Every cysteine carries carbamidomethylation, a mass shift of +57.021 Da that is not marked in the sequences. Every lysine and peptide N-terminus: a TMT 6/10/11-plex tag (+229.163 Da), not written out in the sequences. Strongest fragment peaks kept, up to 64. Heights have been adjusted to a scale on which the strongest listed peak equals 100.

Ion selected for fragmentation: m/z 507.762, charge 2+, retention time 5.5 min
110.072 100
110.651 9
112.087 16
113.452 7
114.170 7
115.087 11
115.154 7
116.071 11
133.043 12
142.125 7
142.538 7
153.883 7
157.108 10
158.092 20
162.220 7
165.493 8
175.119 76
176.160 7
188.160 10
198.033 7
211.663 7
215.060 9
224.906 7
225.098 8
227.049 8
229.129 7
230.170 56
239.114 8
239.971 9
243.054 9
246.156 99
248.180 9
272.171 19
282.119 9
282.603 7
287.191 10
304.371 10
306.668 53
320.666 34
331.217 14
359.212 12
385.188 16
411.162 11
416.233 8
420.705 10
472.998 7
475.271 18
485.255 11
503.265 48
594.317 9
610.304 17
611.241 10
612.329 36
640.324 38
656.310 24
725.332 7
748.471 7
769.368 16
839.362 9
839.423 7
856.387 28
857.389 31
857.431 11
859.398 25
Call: EGSHEAR, 98%
Chemical formula: C38[13C]4H68N13[15N]O15
Explained intensity: 60%
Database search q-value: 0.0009
Source protein: Phenylalanine--tRNA ligase alpha subunit (FARSA, Q9Y285)
Residues: 73-79
Precursor neutral mass: 1013.509 Da
Residues the ladder does not order: none
Fragment ions: {"y1": 175.119, "y2": 246.156, "y6": 656.310, "b1": 359.212, "b2": 416.233, "b3": 503.265, "b4": 640.324, "b4 2+": 320.666, "b5": 769.368, "b5 2+": 385.188, "b6 2+": 420.705, "y1-H2O": 157.108, "y1-NH3": 158.092, "y2-NH3": 229.129, "b3-H2O": 485.255, "a1": 331.217, "a3": 475.271, "a4": 612.329, "SH internal": 225.098, "GSH internal": 282.119, "GSHE internal": 411.162, "imm. H": 110.072, "imm. R-NH3": 112.087, "intact tag": 230.170}

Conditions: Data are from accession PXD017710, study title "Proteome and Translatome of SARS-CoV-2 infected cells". Taxonomy: Homo sapiens. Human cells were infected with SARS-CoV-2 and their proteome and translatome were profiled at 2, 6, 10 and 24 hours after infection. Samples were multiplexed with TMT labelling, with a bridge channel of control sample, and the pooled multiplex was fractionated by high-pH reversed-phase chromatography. The proteins were cleaved with trypsin. MS instrument: Q Exactive HF | fragmentation: HCD.